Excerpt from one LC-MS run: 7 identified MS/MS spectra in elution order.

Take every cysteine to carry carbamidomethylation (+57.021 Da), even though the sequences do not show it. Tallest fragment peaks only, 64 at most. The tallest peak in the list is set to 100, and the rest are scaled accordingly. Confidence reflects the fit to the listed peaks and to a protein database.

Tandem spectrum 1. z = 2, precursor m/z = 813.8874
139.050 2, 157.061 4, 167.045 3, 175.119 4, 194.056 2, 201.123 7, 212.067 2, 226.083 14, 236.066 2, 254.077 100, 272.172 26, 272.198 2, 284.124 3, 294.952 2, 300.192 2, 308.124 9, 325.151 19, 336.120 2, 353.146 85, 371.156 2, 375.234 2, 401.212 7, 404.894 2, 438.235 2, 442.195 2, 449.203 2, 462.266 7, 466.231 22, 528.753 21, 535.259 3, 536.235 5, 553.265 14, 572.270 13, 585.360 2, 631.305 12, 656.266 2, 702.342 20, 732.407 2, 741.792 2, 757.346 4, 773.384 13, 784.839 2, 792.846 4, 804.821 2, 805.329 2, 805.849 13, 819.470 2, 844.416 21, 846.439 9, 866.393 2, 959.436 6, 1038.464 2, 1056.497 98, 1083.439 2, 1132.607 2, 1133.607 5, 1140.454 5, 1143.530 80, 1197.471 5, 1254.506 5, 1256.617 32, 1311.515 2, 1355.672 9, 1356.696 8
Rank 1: [Acetyl]-DNVISPDAAATEEPR [99%]
PTMs: acetylation on the N-terminus
What each peak is: b2-H2O (254.077), y10 (1056.497), b3-H2O (353.146), y11 (1143.530), y12 (1256.617), y2 (272.172), b4-H2O (466.231), y8 (844.416), y10++ (528.753), y6 (702.342), b5-H2O (553.265), y7 (773.384), y11++ (572.270), y5 (631.305), y13 (1355.672), internal IS (201.123), y3 (401.212), y9 (959.436), y1 (175.119), internal PDA (284.124), internal VIS (300.192), b3 (371.156)

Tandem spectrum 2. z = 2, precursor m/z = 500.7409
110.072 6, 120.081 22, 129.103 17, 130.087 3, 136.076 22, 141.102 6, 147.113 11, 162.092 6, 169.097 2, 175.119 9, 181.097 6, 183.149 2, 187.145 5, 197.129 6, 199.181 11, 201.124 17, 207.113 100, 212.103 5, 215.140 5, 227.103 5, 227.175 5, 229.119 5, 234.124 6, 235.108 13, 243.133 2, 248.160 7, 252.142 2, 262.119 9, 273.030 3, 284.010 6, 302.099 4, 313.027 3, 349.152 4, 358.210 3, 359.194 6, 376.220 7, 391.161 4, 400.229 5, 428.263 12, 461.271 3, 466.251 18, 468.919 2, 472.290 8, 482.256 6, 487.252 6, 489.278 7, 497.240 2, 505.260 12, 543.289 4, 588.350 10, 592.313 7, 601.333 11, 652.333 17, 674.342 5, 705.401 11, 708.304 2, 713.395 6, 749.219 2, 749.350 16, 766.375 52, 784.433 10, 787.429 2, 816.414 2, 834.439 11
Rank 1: SFNFEQTK [99%]
PTMs: none
What each peak is: a2 (207.113), y6 (766.375), imm F (120.081), y5 (652.333), y1-H2O (129.103), y6-NH3 (749.350), b2 (235.108), y4 (505.260), y1 (147.113), internal FN (262.119), y2 (248.160), y3 (376.220), y4-H2O (487.252), internal FN-CO (234.124), y3-NH3 (359.194), b3 (349.152), internal NFE (391.161), y3-H2O (358.210), y1-NH3 (130.087)

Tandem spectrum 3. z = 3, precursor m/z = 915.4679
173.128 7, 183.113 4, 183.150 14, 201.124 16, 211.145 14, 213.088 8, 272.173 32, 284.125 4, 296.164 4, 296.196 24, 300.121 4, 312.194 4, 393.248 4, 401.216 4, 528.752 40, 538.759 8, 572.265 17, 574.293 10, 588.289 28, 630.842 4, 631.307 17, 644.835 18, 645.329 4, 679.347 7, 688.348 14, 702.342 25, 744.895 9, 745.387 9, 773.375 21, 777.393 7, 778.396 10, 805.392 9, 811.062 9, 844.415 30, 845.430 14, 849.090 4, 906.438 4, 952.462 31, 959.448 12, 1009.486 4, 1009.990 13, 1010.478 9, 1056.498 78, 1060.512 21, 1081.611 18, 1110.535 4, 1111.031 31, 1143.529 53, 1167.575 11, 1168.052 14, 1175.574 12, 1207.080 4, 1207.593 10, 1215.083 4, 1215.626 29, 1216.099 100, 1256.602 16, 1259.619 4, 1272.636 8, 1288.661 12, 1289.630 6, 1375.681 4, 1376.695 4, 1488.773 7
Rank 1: LSLPLTTN[Deamidated]YRDNVISPDAAATEEPR [95%]
PTMs: deamidation on N8
What each peak is: y22++ (1216.099), y10 (1056.498), y11 (1143.529), y10++ (528.752), y2 (272.173), y20++ (1111.031), y17++ (952.462), y8 (844.415), y6 (702.342), b3-H2O (296.196), y7 (773.375), y19++ (1060.512), y5 (631.307), y11++ (572.265), b2 (201.124), y12 (1256.602), internal LP (211.145), internal LP-CO (183.150), y18++ (1009.990), y9 (959.448), y21++ (1167.575), y22-NH3++ (1207.593), y22+++ (811.062), b13++ (744.895), internal PD (213.088), y23++ (1272.636), b13 (1488.773), a2 (173.128), internal PLT (312.194), internal PDA (284.125), b4-H2O (393.248), b2-H2O (183.113), y22-H2O++ (1207.080), y3 (401.216), internal SPD (300.121)

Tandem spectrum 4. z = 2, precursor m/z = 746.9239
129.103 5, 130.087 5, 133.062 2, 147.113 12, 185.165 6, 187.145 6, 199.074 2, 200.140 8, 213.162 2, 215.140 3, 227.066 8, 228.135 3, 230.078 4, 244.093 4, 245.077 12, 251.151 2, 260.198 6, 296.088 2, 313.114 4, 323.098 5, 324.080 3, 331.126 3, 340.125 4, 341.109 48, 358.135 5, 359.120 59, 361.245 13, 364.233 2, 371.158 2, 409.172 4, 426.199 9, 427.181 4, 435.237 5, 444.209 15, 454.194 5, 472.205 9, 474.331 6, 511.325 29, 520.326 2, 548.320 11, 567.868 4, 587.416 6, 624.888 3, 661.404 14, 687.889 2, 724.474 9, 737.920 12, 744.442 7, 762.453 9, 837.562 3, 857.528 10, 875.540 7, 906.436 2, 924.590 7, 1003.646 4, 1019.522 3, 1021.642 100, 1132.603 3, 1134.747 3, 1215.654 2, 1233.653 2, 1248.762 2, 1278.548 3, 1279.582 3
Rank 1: EN[Deamidated]NLPSLHLITIK [99%]
PTMs: deamidation on N2
What each peak is: y9 (1021.642), b3 (359.120), b3-H2O (341.109), y9++ (511.325), a4 (444.209), internal PSLHLI (661.404), y3 (361.245), y1 (147.113), b2 (245.077), prec-H2O++ (737.920), internal PSLHL (548.320), b4 (472.205), y6 (724.474), b2-H2O (227.066), internal NL-CO (200.140), y8 (924.590), y4 (474.331), y2 (260.198), internal IT-CO (187.145), y5 (587.416), y1-NH3 (130.087), b4-H2O (454.194), y1-H2O (129.103), internal PSLH (435.237), internal N[Deamidated]N (230.078), y10++ (567.868), internal NL (228.135), internal IT (215.140), a3 (331.126), b10 (1132.603), y7 (837.562), b9 (1019.522), y11++ (624.888), internal LHL (364.233), internal LH (251.151), y11 (1248.762), b8 (906.436), b11 (1233.653)

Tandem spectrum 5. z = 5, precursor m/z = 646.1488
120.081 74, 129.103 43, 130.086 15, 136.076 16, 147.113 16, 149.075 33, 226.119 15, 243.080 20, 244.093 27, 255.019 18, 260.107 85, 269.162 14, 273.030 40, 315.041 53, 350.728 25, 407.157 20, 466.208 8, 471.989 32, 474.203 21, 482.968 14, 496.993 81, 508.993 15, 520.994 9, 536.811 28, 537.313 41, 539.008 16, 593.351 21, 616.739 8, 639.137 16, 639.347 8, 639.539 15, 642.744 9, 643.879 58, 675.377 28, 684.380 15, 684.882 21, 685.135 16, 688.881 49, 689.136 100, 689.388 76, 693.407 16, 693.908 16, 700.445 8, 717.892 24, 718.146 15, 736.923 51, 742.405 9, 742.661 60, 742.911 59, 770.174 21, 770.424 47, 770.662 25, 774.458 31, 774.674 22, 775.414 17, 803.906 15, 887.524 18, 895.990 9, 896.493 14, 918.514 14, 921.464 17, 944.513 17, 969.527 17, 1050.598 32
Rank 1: MQVDPQKYKGIFNGFSVTLKEDGVRGLAK via the M+1 peak [90%]
PTMs: none
What each peak is: b2 (260.107), imm F (120.081), y12++ (643.879), y14++ (736.923), y1-H2O (129.103), y10++ iso1 (537.313), y10++ (536.811), y7++ (350.728), b4 (474.203), y11++ (593.351), b2-NH3 (243.080), y9 (944.513), y18++ (969.527), y13++ iso1 (693.908), imm Y (136.076), y13++ (693.407), y1 (147.113), y19+++ (684.380), b14++ (803.906), y1-NH3 (130.086), y17++ iso1 (896.493), y17++ (895.990), internal FNGF (466.208), y7 (700.445)

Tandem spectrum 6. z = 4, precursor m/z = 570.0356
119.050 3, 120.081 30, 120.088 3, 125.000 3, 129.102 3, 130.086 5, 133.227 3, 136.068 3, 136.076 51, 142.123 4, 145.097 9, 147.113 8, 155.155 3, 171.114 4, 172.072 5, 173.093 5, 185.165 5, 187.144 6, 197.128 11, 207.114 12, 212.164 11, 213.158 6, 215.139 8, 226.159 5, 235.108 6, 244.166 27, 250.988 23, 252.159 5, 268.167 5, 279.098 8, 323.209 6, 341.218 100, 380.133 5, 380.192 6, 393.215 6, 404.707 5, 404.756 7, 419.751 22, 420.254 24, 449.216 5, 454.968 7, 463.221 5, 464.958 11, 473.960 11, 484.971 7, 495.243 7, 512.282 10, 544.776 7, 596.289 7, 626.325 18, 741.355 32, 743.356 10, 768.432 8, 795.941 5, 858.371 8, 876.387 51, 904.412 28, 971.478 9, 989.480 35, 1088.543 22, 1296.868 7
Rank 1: EIHSFFDLVLTAYDNGNPPK [99%]
PTMs: none
What each peak is: y3 (341.218), imm Y (136.076), b7 (876.387), b8 (989.480), y7 (741.355), imm F (120.081), y8 (904.412), y2 (244.166), b9 (1088.543), y6 (626.325), internal SF-CO (207.114), b6-H2O (743.356), y5 (512.282), internal TA-CO (145.097), b7-H2O (858.371), y1 (147.113), internal YD (279.098), a2 (215.139), b9++ (544.776), b8++ (495.243), b5-H2O (596.289), internal LV (213.158), internal SF (235.108), y3-H2O (323.209), b3 (380.192), internal LV-CO (185.165), b4-H2O (449.216), y1-NH3 (130.086), internal TA (173.093), internal NG (172.072), y3++ (171.114), y1-H2O (129.102)

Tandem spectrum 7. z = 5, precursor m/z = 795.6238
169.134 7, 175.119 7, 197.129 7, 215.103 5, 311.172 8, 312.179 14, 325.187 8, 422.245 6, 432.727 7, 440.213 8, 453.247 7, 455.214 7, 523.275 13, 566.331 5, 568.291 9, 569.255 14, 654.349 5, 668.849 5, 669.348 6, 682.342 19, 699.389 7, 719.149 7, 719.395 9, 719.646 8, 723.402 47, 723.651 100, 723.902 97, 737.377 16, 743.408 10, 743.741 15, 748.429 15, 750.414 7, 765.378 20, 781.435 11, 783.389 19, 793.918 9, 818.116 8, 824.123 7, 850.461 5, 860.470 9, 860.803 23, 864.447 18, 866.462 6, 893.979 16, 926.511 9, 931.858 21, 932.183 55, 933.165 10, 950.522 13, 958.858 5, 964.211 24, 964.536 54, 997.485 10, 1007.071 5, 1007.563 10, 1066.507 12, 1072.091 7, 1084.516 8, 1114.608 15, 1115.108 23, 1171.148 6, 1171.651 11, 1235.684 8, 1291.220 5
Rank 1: NPVEELTVDSPPVQQISQLLSLLHQGQFQPKPNHR [98%]
PTMs: none
What each peak is: y19++ iso1 (1115.108), y24+++ (931.858), b7-H2O (765.378), b6 (682.342), b7 (783.389), b8-H2O (864.447), y12++ (737.377), y15++ (893.979), y6 (748.429), y19+++ iso1 (743.741), y19++ (1114.608), y2 (312.179), b5 (569.255), y16++ (950.522), y4 (523.275), b10-H2O (1066.507), y20++ iso1 (1171.651), b9 (997.485), y19+++ (743.408), y13++ (793.918), b3 (311.172), internal PVQ (325.187), b4 (440.213), b10 (1084.516), y1 (175.119), internal PVEE (455.214), internal PVQQ (453.247), internal PVEELT (669.348), y20++ (1171.148), a6 (654.349), y11++ (668.849), y14++ (850.461), y17++ (1007.071), internal PVQQI (566.331)

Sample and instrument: Derived from Homo sapiens. Protease: trypsin. Fragmentation | HCD.